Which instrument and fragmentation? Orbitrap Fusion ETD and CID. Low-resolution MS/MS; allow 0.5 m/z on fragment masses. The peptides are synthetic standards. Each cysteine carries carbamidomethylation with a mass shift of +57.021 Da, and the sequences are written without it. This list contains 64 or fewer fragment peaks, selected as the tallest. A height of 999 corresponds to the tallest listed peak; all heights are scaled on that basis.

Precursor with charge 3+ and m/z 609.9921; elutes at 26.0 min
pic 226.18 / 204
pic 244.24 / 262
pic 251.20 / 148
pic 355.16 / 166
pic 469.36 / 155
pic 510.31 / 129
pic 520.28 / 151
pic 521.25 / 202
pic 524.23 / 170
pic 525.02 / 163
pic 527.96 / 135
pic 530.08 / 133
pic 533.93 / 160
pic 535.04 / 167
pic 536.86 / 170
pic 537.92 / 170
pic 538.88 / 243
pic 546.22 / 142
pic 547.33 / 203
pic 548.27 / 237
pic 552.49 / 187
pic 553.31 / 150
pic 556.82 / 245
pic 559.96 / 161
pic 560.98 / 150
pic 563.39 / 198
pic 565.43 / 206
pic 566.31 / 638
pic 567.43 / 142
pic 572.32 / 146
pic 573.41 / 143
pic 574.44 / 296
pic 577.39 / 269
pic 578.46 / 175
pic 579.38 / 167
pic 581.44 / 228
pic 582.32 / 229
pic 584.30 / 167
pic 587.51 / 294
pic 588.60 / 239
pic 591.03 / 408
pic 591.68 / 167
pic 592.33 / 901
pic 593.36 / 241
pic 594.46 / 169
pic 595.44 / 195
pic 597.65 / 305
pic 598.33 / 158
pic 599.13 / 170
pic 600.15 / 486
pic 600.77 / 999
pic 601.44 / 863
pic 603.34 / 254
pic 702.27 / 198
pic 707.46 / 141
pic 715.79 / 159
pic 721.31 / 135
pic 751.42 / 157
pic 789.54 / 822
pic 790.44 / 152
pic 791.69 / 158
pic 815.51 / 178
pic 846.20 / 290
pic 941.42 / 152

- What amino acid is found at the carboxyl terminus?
  K, that is, lysine.

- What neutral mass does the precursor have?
  Neutral mass = 3 × (m/z − 1.00728) = 1826.954 Da.

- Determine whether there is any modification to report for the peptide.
  None to report.

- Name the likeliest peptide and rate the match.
  1. HIFQTEEKIDNQVVK: 99%

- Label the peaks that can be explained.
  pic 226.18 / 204 unassigned
pic 244.24 / 262 unassigned
pic 251.20 / 148 b2
pic 355.16 / 166 unassigned
pic 469.36 / 155 unassigned
pic 510.31 / 129 unassigned
pic 520.28 / 151 unassigned
pic 521.25 / 202 unassigned
pic 524.23 / 170 unassigned
pic 525.02 / 163 unassigned
pic 527.96 / 135 unassigned
pic 530.08 / 133 unassigned
pic 533.93 / 160 unassigned
pic 535.04 / 167 unassigned
pic 536.86 / 170 y9²⁺
pic 537.92 / 170 unassigned
pic 538.88 / 243 unassigned
pic 546.22 / 142 unassigned
pic 547.33 / 203 unassigned
pic 548.27 / 237 unassigned
pic 552.49 / 187 unassigned
pic 553.31 / 150 unassigned
pic 556.82 / 245 unassigned
pic 559.96 / 161 unassigned
pic 560.98 / 150 unassigned
pic 563.39 / 198 unassigned
pic 565.43 / 206 unassigned
pic 566.31 / 638 unassigned
pic 567.43 / 142 unassigned
pic 572.32 / 146 unassigned
pic 573.41 / 143 unassigned
pic 574.44 / 296 unassigned
pic 577.39 / 269 unassigned
pic 578.46 / 175 unassigned
pic 579.38 / 167 unassigned
pic 581.44 / 228 unassigned
pic 582.32 / 229 unassigned
pic 584.30 / 167 unassigned
pic 587.51 / 294 y5
pic 588.60 / 239 unassigned
pic 591.03 / 408 unassigned
pic 591.68 / 167 unassigned
pic 592.33 / 901 y10-H2O²⁺
pic 593.36 / 241 unassigned
pic 594.46 / 169 unassigned
pic 595.44 / 195 unassigned
pic 597.65 / 305 unassigned
pic 598.33 / 158 unassigned
pic 599.13 / 170 unassigned
pic 600.15 / 486 unassigned
pic 600.77 / 999 unassigned
pic 601.44 / 863 y10²⁺
pic 603.34 / 254 unassigned
pic 702.27 / 198 y6
pic 707.46 / 141 unassigned
pic 715.79 / 159 y12²⁺
pic 721.31 / 135 unassigned
pic 751.42 / 157 unassigned
pic 789.54 / 822 y13²⁺
pic 790.44 / 152 unassigned
pic 791.69 / 158 unassigned
pic 815.51 / 178 y7
pic 846.20 / 290 y14²⁺
pic 941.42 / 152 unassigned

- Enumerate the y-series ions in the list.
  y5, y6, y7, y9, y10, y12, y13 and y14.

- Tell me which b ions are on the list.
  b2.